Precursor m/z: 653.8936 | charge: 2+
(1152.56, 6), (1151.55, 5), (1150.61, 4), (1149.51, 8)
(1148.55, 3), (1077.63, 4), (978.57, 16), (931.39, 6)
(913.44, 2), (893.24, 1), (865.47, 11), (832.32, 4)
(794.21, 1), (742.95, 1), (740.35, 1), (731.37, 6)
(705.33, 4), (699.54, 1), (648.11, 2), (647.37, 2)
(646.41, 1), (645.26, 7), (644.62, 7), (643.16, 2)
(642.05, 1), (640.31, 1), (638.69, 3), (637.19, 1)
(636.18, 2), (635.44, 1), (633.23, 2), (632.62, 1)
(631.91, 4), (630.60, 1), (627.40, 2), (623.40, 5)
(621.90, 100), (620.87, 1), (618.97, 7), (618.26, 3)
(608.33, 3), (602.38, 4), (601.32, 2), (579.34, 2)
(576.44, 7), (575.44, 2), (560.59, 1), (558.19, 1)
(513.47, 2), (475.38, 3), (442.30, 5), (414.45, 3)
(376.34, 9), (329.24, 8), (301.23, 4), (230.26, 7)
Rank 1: [TMT6plex]-VLC[Carbamidomethyl]ETVK[TMT6plex] (secure)
Mods: a TMT 6/10/11-plex tag on the N-terminus, carbamidomethylation on C3 and a TMT 6/10/11-plex tag on K7
Chemical formula: C52[13C]8H105N11[15N]2O16S
Mass error: -0.4 ppm
Explained intensity: 29%
Bonds covered: 6 of 6
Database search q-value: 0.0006
From protein: Diacylglycerol kinase delta (Dgkd, E9PUQ8)
Neutral mass: 1305.773 Da
Matched peaks:
301.23  a1+
329.24  b1+
376.34  y1+
414.45  a2+
442.30  b2+
475.38  y2+
576.44  y3+
602.38  b3+
705.33  y4+
731.37  b4+
832.32  b5+
865.47  y5+
931.39  b6+
978.57  y6+

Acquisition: The origin of the sample is Mus musculus. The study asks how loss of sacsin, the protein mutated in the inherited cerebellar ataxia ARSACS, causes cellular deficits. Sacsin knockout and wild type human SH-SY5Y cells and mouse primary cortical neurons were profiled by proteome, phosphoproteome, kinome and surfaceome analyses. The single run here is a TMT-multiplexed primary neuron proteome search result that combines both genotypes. Proteolysis was carried out with trypsin. Precursor fragmentation: CID. Fragment masses are of low resolution, good to about 0.5 m/z.